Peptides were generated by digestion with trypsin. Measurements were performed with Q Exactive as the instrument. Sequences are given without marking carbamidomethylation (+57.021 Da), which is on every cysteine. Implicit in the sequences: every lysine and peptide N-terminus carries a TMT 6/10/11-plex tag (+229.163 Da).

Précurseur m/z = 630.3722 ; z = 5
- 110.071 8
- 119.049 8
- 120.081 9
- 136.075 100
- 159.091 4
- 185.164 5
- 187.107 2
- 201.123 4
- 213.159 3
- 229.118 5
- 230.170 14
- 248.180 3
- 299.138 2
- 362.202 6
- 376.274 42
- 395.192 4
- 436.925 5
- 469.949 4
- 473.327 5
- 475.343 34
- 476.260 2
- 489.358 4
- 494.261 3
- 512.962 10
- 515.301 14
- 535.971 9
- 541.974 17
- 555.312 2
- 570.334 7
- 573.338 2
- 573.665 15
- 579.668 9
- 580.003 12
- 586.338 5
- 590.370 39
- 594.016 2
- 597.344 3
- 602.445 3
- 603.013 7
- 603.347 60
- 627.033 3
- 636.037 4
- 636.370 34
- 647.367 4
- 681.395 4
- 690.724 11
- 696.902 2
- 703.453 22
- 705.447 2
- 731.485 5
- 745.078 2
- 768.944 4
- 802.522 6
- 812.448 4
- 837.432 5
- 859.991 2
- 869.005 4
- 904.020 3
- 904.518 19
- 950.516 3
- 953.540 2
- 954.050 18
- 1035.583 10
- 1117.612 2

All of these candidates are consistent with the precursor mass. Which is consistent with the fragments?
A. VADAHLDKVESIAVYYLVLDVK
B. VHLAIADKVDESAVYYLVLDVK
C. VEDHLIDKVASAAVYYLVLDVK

VADAHLDKVESIAVYYLVLDVK, candidate A. How many b and y ions does each candidate match? 23 for A, 14 for B and 14 for C.

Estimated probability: 99%
Explained peaks: {"136.075": "immonium Y", "603.347": "b13+++", "376.274": "y1", "590.370": "y3", "475.343": "y2", "636.370": "b14+++", "703.453": "y4", "904.518": "b13++", "954.050": "b14++", "541.974": "b11+++", "230.170": "tag ion", "515.301": "b3", "580.003": "b12+++ isotope", "690.724": "b15+++", "1035.583": "b15++", "512.962": "b10+++", "579.668": "b12+++", "110.071": "immonium H", "362.202": "b5++", "802.522": "y5", "185.164": "int. LV-CO", "229.118": "int. LD", "586.338": "b4", "436.925": "b8+++", "869.005": "b12++", "768.944": "b10++", "201.123": "int. SI", "469.949": "b9+++", "213.159": "int. LV", "859.991": "b12-H2O++", "745.078": "b16+++", "573.338": "y3-NH3", "476.260": "b7++"}